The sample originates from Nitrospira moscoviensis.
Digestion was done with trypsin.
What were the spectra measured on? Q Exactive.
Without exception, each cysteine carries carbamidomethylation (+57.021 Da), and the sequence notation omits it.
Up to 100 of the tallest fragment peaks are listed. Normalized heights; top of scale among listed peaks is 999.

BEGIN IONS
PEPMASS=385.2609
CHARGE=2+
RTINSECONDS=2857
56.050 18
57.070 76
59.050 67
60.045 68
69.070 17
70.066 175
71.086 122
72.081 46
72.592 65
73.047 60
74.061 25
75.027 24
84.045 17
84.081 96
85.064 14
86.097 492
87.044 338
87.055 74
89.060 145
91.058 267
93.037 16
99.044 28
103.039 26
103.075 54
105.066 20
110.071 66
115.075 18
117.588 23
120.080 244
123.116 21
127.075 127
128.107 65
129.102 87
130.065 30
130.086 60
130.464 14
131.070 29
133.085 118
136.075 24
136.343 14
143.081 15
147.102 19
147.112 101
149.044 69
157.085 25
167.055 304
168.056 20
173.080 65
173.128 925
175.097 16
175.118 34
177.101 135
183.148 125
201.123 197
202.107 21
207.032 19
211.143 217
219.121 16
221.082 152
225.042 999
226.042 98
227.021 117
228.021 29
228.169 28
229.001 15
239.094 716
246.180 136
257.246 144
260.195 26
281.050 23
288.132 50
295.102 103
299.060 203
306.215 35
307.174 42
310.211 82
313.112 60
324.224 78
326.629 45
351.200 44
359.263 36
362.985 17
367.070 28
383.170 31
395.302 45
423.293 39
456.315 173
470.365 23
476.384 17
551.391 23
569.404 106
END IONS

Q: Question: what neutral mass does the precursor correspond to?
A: (m/z − 1.00728) × 2 = 768.507 Da.

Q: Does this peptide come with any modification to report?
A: No reportable modification.

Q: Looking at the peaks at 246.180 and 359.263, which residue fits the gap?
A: The peaks are 113.083 apart, matching leucine or isoleucine (L/I) with residue mass 113.084.

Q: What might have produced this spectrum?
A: SILPLVK, secure, 98%

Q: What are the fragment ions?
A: 60.045 a1, 70.066 imm. P, 72.081 imm. V, 84.081 imm. K-NH3, 86.097 imm. L/I, 129.102 y1-H2O, 130.086 y1-NH3, 147.112 y1, 173.128 a2, 201.123 b2, 228.169 y2-H2O, 246.180 y2, 310.211 internal PLV, 324.224 internal ILP, 359.263 y3, 423.293 internal LPLV, 456.315 y4, 569.404 y5

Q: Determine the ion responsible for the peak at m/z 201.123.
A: m/z 201.123 represents b2, namely the first 2 residues (SI), charge 1+.

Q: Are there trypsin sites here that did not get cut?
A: None.

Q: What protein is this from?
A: HEAT repeat domain-containing protein (NITMOv2_3656, A0A0K2GGG0), residues 423 to 429.